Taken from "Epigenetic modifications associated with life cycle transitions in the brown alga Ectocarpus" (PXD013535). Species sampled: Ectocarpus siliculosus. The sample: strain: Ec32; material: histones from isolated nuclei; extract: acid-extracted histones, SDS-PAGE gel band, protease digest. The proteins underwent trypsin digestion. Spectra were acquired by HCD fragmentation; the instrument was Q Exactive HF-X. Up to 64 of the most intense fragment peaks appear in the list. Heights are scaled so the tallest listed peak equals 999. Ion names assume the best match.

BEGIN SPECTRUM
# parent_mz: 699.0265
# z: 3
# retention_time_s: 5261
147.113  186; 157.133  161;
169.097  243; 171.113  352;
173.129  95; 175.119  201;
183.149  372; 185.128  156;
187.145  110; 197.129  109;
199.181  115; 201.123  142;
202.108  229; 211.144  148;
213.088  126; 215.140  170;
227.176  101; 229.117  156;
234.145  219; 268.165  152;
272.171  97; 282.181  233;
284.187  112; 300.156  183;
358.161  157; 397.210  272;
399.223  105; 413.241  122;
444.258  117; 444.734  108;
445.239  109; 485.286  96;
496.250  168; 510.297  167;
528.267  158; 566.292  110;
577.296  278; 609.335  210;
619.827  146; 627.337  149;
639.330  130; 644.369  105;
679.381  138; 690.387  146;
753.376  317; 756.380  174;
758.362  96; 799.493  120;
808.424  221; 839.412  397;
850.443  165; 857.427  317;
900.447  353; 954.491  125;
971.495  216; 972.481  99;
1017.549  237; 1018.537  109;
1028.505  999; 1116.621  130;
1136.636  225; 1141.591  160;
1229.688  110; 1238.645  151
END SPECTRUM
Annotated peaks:
147.113 y1 +K
234.145 y2 +S
397.210 y3 +Y
510.297 y4 +L
639.330 y5 +E
753.376 y6 +N
900.447 y7 +F
971.495 y8 +A
1028.505 y9 +G
1141.591 y10 +I
1238.645 y11 +P
619.827 y11++
171.113 b2 +LG
399.223 b4 +VE
528.267 b5 +E
627.337 b6 +V
756.380 b7 +E
857.427 b8 +T
954.491 b9 +P
839.412 b8-H2O
183.149 internal PI-CO
201.123 internal VE-CO
211.144 internal PI
229.117 internal VE
268.165 internal PIG
358.161 internal VEE
Best match: LGVEEVETPIGAFNELYSK
Confidence in the match: secure, 99%
Formula: C95H147N21O32; Theoretical neutral mass: 2094.0521 Da; Mass error: +2.7 ppm; Share of listed intensity explained: 52%; Bond coverage: 16 of 18; From protein: Prefoldin subunit 3 (Esi_0063_0108, D7G5B3); Location: 45-63; Taxon: Ectocarpus siliculosus; Residues whose order the peaks leave open: L1-G2, V3-E4